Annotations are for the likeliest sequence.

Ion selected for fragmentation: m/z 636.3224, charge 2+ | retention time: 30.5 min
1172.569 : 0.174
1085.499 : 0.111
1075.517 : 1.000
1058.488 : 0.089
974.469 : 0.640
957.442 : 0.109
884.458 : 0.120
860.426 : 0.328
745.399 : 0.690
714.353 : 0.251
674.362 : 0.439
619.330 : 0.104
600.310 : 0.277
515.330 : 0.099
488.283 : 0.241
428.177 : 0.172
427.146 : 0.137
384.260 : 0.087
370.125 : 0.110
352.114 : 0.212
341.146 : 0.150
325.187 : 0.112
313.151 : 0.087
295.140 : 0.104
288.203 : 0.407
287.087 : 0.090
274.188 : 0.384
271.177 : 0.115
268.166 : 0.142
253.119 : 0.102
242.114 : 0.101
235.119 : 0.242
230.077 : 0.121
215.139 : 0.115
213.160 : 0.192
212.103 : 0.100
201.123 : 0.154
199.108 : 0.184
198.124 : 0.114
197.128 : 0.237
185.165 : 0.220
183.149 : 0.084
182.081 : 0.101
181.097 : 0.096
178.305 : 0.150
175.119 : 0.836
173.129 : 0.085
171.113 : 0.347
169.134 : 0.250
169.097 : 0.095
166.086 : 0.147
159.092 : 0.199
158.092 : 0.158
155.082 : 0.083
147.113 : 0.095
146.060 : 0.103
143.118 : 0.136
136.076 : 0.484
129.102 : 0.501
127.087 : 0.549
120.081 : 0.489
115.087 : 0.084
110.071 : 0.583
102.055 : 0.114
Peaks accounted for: 175.119 y1, 288.203 y2, 488.283 y4, 674.362 y5, 745.399 y6, 860.426 y7, 974.469 y8, 1075.517 y9, 1172.569 y10, 197.128 b2, 158.092 y1-NH3, 271.177 y2-NH3, 957.442 y8-NH3, 1058.488 y9-NH3, 169.134 a2, 171.113 int PT-CO, 181.097 int PT-H2O, 199.108 int PT, 230.077 int ND, 295.140 int PTN-H2O, 313.151 int PTN, 428.177 int PTND, 102.055 Imm-E, 159.092 Imm-W
Assignment: VPTNDAWAEIR, 0.99
Modified residues: none
Molecular formula: C56H86N16O18
Theoretical neutral mass: 1270.6306 Da
Mass error: -0.3 ppm
Explained intensity: 49%
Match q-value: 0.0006
Protein match: FAS1 domain-containing protein (O3P69_006417, A0AAW0U3W5)
Protein's organism: Scylla paramamosain
Neutral mass: 1270.630 Da
Peptide ends: one end was not made by the enzyme
Stretches of unproven order: A8-E9

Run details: Species of origin: Scylla paramamosain. The digesting enzyme was trypsin. Fragmentation by HCD; spectra measured on Orbitrap Fusion Lumos.